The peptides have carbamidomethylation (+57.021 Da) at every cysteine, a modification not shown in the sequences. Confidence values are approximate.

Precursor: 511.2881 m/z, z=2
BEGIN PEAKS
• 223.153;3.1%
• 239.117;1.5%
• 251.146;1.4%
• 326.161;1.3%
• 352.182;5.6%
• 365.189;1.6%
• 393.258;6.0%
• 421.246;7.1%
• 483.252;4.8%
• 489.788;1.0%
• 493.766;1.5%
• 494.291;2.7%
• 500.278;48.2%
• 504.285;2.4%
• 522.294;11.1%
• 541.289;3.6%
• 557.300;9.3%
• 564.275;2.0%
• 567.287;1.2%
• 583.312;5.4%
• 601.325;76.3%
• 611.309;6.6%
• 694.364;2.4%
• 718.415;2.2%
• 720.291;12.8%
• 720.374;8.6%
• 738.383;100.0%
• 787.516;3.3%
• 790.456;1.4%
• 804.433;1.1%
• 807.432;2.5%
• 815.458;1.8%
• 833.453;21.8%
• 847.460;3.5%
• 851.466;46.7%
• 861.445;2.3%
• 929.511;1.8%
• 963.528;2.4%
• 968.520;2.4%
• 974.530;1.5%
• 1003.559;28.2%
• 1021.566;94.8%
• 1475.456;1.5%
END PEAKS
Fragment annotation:
mz,ion
500.28,y4+
601.33,y5+ +T
738.38,y6+ +H
851.47,y7+ +L
522.29,b5+
718.42,b7+ +PV
847.46,b8+ +E
483.25,y4-NH3+
583.31,y5-H2O+
720.37,y6-H2O+
833.45,y7-H2O+
504.29,b5-H2O+
1021.57,precursor+
223.15,int(LH-CO)
251.15,int(LH)
Possible sequences:
1. GILHTPVER [0.99]
Modifications: none; Calculated mass: 1020.5716 Da; Explained intensity: 79%; Backbone bonds with an ion: 6 of 8; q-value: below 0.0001; Protein: Isocitrate dehydrogenase [NAD] subunit 1, mitochondrial (PDIGIT_LOCUS15233, A0A9W4UTF7); Organism: Periconia digitata

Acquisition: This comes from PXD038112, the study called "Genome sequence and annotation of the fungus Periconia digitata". The sample was prepared from Periconia digitata. The protease used was trypsin. The mass spectrometer was timsTOF Pro.